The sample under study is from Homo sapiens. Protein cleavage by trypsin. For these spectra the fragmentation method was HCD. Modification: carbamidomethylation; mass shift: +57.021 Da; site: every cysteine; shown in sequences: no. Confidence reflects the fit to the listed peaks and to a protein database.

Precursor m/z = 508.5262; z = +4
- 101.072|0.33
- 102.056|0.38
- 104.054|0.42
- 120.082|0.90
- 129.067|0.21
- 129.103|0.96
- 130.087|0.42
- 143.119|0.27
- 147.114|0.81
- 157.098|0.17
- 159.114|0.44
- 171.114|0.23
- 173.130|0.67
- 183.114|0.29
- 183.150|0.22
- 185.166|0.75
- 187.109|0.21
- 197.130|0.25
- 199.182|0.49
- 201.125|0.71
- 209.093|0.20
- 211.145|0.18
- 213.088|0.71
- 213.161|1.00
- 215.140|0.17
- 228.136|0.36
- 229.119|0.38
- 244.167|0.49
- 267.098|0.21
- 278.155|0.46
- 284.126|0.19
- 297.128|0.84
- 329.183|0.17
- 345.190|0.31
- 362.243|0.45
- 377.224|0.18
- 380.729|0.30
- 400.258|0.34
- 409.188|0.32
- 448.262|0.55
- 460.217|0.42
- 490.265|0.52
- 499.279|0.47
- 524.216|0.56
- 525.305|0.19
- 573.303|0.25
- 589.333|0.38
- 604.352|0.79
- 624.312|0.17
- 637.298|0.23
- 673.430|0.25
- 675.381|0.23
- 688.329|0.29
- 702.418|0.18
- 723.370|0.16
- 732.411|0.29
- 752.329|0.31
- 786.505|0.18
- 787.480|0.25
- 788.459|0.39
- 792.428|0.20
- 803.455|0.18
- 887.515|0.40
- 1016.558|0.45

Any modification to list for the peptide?
No, none to report.

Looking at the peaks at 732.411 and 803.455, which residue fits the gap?
The match is alanine (A): gap 71.044, residue mass 71.037.

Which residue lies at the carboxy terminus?
That is lysine (K).

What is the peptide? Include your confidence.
{"FGSQRVLVEPDAGAGVAVMK": 0.99}

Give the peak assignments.
147.114 [y_1 +K], 278.155 [y_2 +M], 377.224 [y_3 +V], 448.262 [y_4 +A], 604.352 [y_6 +GV], 732.411 [y_8 +GA], 803.455 [y_9 +A], 887.515 [b_8], 1016.558 [b_9 +E], 129.103 [y_1-18], 130.087 [y_1-17], 228.136 [AGV internal], 284.126 [PDA internal], 101.072 [Imm-Q], 102.056 [Imm-E], 104.054 [Imm-M], 120.082 [Imm-F]

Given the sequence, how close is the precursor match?
The deviation from the calculated m/z of 508.5228 is +6.8 ppm.

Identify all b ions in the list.
b8 and b9.